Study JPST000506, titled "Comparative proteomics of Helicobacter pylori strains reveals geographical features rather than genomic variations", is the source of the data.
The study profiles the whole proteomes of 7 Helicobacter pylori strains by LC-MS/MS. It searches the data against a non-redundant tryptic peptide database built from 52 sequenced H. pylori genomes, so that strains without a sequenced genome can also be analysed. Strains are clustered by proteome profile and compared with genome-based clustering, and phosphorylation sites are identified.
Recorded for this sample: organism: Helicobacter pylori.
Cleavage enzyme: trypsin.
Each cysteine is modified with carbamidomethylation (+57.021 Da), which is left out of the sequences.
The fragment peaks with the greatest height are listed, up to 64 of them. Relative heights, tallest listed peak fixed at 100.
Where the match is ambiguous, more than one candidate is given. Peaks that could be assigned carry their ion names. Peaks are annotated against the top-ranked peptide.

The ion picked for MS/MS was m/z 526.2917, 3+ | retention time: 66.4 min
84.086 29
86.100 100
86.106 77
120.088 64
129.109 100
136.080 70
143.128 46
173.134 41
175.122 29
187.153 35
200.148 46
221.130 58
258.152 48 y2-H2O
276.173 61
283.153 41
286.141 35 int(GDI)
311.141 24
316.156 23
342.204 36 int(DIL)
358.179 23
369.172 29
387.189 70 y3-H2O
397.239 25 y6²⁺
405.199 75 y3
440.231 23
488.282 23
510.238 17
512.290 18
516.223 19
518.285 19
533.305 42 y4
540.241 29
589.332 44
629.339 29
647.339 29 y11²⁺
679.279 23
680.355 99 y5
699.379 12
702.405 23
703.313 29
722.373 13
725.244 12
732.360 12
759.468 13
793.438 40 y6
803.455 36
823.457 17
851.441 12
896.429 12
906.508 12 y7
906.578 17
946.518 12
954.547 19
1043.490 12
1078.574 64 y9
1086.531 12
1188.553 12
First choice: LGLSQGDILFKEEK (99%)
Molecular formula: C71H117N17O23
Calculated mass: 1575.8508 Da
Intensity explained: 29%
Protein: Urease accessory protein UreE (ureE, Q09064)
Residues: 55-68
Taxon: Helicobacter pylori
Residues the ladder does not order: L1-L3, S4-Q5, G6-D7, E12-K14